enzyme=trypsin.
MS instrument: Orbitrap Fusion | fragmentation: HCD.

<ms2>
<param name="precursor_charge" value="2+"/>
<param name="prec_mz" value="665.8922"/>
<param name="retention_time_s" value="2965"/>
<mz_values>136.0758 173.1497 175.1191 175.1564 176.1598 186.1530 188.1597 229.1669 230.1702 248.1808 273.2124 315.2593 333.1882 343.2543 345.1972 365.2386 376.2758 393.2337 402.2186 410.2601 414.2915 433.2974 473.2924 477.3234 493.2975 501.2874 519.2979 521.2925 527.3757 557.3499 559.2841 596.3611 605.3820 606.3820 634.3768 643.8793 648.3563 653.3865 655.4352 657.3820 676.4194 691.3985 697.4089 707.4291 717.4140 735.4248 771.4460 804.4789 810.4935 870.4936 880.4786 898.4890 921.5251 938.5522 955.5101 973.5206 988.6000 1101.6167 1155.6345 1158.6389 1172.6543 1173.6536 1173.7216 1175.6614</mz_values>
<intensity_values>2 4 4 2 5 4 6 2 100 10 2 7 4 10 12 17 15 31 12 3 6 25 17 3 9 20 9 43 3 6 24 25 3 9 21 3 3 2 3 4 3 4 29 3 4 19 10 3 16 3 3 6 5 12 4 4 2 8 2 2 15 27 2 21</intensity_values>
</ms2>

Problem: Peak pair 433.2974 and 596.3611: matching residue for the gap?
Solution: Here the gap is 163.0637, a match for tyrosine (Y) with its residue mass of 163.0633.

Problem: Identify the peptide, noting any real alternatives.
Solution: (tmt)-YQLTYGK(tmt) [secure]

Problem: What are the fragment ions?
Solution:
Y immonium: 136.0758
whole tag: 230.1702
a1: 365.2386
y1: 376.2758
b1: 393.2337
y2: 433.2974
a2: 493.2975
b2: 521.2925
y3: 596.3611
a3: 606.3820
b3: 634.3768
prec-NH3 2+: 657.3820
y4: 697.4089
a4: 707.4291
b4-H2O: 717.4140
b4: 735.4248
y5: 810.4935
a5: 870.4936
b5-H2O: 880.4786
b5: 898.4890
y6-NH3: 921.5251
y6: 938.5522
b6: 955.5101

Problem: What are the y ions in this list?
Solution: y1, y2, y3, y4, y5 and y6.

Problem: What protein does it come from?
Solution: Glutamate synthase [NADH] (Glts, M9NFH8), residues 859 to 865.